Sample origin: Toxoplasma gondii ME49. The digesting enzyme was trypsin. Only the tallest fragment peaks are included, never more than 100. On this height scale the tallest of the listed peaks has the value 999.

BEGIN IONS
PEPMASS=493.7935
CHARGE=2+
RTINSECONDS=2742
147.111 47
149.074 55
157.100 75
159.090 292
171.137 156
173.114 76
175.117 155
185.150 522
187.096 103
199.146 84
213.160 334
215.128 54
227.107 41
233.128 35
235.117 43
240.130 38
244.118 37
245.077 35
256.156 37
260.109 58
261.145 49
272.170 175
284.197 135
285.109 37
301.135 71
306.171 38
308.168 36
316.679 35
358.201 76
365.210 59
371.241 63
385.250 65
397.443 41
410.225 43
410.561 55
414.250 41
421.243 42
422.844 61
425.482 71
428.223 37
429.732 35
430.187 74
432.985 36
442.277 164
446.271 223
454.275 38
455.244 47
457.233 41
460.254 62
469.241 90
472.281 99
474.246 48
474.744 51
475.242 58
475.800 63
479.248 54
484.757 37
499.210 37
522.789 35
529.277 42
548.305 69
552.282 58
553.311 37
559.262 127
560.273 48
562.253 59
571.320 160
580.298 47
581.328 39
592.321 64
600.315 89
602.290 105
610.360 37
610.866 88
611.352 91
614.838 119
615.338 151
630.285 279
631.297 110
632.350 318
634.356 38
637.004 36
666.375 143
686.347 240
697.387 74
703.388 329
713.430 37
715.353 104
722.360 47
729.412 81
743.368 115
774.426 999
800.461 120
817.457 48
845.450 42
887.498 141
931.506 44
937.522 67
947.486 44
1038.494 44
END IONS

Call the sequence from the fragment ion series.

The precursor at m/z 493.7935, charge 2+, has a neutral mass of 985.572 Da.

y ladder as read from the C-terminus, with water plus a proton (19.018) as the base:
y1 175.117: +156.099 = R
y? 446.271: +271.154 = an unresolved gap
y? 632.350: +186.079 = W
y? 703.388: +71.038 = A
y? 774.426: +71.038 = A
y? 887.498: +113.072 = L/I
Step from the final y ion to the whole peptide (MH+): 99.08 = V

In the b series, reading runs from the N-terminus and begins at a proton (1.007):
b2 213.160: +212.153 = possibly L/I + V (order not shown)
b3 284.197: +71.037 = A

The steps fix VLAAW(271.154 Da)R, where a mass stands for residues that they leave open. Each L may be isoleucine.

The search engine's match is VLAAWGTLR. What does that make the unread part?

271.154 = GTL (calculated 271.153)
Calculated mass 985.571 Da; observed 985.572 Da.

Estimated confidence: high
Annotation: 774.43 -> y7, 213.16 -> b2, 703.39 -> y6, 632.35 -> y5, 159.09 -> Imm-W, 446.27 -> y4, 175.12 -> y1, 887.50 -> y8, 284.20 -> b3, 371.24 -> y3-H2O, 215.13 -> y4-NH3++, 308.17 -> y5-NH3++, 316.68 -> y5++